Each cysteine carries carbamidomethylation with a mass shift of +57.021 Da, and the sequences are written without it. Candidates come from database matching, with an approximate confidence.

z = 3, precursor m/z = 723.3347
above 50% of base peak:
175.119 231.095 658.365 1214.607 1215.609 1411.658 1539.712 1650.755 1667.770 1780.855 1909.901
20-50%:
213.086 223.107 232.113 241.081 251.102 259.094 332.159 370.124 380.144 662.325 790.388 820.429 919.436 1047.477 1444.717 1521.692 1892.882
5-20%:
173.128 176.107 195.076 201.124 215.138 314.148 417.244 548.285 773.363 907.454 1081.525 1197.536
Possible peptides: unknown
Measured neutral mass: 2166.982 Da

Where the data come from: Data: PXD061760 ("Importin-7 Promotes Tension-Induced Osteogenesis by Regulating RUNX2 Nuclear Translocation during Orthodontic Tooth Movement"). Organism: Rattus norvegicus. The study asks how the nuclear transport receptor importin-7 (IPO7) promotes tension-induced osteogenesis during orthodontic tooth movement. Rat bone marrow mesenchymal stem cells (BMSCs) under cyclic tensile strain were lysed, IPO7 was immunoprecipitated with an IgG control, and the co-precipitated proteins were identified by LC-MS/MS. The sample: material: bone marrow mesenchymal stem cells (lysate); pull-down: IgG control; extract: immunoprecipitate. Cleaved with trypsin. Acquired on Q Exactive. Note that fragments of known charge are reported as if singly charged.